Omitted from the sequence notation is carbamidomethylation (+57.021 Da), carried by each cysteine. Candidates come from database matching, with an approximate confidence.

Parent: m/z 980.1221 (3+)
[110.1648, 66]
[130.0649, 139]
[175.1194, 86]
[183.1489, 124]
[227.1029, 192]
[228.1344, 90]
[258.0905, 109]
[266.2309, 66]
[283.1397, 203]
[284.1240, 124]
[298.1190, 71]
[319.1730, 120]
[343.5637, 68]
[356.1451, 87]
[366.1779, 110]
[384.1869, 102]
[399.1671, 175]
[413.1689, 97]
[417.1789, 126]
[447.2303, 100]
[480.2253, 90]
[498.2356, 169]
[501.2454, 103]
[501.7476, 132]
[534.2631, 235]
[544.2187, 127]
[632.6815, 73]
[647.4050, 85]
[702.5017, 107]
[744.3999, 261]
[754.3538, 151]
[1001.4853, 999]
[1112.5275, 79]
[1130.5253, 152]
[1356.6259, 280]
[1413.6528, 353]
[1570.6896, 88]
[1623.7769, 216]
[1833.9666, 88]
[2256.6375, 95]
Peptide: EWTVQQPGQTCPLGPEEPCPISQGSR
Assignment confidence: 0.90
Close rivals: none
Elemental formula: C124H192N36O43S2
Calculated monoisotopic mass: 2937.3385 Da
Error: +2.0 ppm
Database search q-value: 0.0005
Assigned peaks:
y1	175.1194
int(PE)	227.1029
int(VQ)	228.1344
int(CP)	258.0905
int(QPG)	283.1397
int(GPE)	284.1240
b2-18	298.1190
y3	319.1730
int(PEE)	356.1451
int(PGQT)	384.1869
b3-18	399.1671
int(GPEE)	413.1689
b3	417.1789
y4	447.2303
b4-18	498.2356
y9^2+	501.2454
y5	534.2631
int(PGQTC)	544.2187
y7	744.3999
b6-18	754.3538
y9	1001.4853
y10-18	1112.5275
y10	1130.5253
y12	1356.6259
y13	1413.6528
y15	1623.7769

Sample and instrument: The sample was digested using trypsin. Instrument used: Q Exactive.